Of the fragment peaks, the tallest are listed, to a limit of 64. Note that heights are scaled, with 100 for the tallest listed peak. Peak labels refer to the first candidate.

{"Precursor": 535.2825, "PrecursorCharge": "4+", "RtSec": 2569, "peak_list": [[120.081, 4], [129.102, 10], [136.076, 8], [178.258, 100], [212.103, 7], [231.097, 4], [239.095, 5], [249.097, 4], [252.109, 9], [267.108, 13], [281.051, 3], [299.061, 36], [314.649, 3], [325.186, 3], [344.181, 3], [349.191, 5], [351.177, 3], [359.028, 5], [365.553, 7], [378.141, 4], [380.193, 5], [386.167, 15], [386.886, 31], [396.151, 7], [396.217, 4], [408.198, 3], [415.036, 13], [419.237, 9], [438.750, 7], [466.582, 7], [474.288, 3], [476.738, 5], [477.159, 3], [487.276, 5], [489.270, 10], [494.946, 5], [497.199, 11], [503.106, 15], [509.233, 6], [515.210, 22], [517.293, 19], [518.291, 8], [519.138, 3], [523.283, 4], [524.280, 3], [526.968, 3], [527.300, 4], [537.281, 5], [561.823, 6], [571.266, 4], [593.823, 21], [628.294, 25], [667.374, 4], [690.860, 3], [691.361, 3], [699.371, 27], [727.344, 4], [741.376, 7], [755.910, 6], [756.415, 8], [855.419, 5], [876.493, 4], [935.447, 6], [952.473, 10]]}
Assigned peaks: imm Y at 136.076; y2-H2O at 231.097; b2 at 252.109; y5(2+) at 314.649; int(LPN) at 325.186; b3 at 351.177; int(EHE-H2O) at 378.141; int(LEH) at 380.193; y3 at 386.167; int(EHE) at 396.151; b10(3+) at 396.217; b4 at 408.198; b12(3+) at 466.582; y8(2+) at 476.738; y4-H2O at 497.199; int(LEHE) at 509.233; y4 at 515.210; y13(3+) at 523.283; y9-H2O(2+) at 524.280; b9(2+) at 537.281; b5 at 571.266; b10(2+) at 593.823; y5 at 628.294; b12-NH3(2+) at 690.860; b12-NH3(2+)+i at 691.361; y6 at 741.376; b13(2+) at 755.910; b13(2+)+i at 756.415; y7 at 855.419; y8-NH3 at 935.447; y8 at 952.473
Match: HNVGYKKM[Oxidation]VLPNLLEHET
Probability correct: 99%
Error: +0.9 ppm; Share of listed intensity explained: 37%; Bonds covered: 11 of 17; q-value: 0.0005; From protein: Secreted frizzled-related protein 1 (SFRP1, Q8N474); Order not shown by the fragments: H1-N2, K6-V9, H16-T18

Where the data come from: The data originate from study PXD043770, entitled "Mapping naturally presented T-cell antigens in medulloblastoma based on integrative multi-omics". The sample originates from Homo sapiens. Digestion protocol: none (no protease). Instrument used: Orbitrap Fusion Lumos. Fragmentation used: HCD.